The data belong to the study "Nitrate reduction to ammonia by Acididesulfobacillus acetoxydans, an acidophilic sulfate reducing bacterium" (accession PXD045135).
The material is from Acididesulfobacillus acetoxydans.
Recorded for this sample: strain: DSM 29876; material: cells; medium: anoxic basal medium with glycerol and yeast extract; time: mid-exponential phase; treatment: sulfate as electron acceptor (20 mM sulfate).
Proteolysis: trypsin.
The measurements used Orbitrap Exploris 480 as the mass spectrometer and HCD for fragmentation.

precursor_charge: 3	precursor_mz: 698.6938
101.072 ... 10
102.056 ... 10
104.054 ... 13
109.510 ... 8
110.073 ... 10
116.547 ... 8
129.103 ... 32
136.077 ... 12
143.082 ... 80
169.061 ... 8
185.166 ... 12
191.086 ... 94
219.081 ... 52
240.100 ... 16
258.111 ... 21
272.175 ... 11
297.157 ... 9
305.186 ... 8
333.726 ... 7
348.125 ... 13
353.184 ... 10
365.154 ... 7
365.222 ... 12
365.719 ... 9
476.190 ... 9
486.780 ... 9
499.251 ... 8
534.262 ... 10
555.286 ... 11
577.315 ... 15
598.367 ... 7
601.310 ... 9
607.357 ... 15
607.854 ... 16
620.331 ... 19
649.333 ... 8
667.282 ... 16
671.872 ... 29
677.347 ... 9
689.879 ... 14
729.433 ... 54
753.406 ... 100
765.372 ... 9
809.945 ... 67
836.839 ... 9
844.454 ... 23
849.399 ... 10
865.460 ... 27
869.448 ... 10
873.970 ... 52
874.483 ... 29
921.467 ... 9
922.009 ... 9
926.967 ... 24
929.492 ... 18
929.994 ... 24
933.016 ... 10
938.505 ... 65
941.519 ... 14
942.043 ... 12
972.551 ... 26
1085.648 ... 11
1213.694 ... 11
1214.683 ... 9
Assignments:
753.406 → y14++
191.086 → a2+
809.945 → y15++
938.505 → y17++
729.433 → y7+
219.081 → b2+
873.970 → y16++
129.103 → y1-H2O+
671.872 → y13++
865.460 → y16-NH3++
972.551 → y9+
929.994 → y17-NH3++
844.454 → y8+
258.111 → int. EQ
929.492 → y17-H2O++
240.100 → int. EQ-H2O
607.854 → y12++ iso1
607.357 → y12++
348.125 → b3+
104.054 → imm. M
365.222 → y7++
136.077 → imm. Y
1085.648 → y10+
1213.694 → y12+
534.262 → int. EQIY
101.072 → imm. Q
102.056 → imm. E
486.780 → y9++
476.190 → b4+
305.186 → y3+
Peptide: SMEQIYEGAIKDPAKQGTK (99%)
Calculated monoisotopic mass: 2093.0463 Da | Error: +6.3 ppm | Bonds covered: 11 of 18 | Source protein: CO-methylating acetyl-CoA synthase (DEACI_1304, A0A8S0WGF2) | Organism: Acididesulfobacillus acetoxydans | Observed mass: 2093.060 Da